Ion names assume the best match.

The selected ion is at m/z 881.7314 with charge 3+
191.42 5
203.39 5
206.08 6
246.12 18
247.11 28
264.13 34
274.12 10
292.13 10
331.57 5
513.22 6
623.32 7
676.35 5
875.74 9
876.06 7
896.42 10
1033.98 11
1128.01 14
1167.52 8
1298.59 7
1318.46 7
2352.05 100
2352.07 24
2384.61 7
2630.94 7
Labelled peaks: 623.32 is y5; 896.42 is y8; 1298.59 is y12; 1033.98 is y19^2+; 2352.07 is y22; 292.13 is b2; 1128.01 is b21^2+; 1167.52 is y22-H2O^2+; 274.12 is b2-H2O; 264.13 is a2; 875.74 is p-H2O^3+; 876.06 is p-NH3^3+
Rank 1: QYPSTSTTVEGH(cam)TDSVGTDAYNQK - long shot, 20%; or QYPSTSTTVE(cam)GHTDSVGTDAYNQK - long shot, 15%
Too few site-determining ions to place the modification firmly.

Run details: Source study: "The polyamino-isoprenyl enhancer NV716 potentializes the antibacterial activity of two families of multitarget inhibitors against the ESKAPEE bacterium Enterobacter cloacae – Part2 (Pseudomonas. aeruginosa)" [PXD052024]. Sample origin: Pseudomonas aeruginosa BWHPSA046. The sample: strain: PAO1; material: total cell lysate; extract: streptavidin enrichment of desthiobiotin-clicked proteins. The proteins underwent trypsin digestion. Tandem mass spectra were obtained on Q Exactive Plus. Where isotope peaks gave a fragment's charge, it was converted to its singly charged m/z.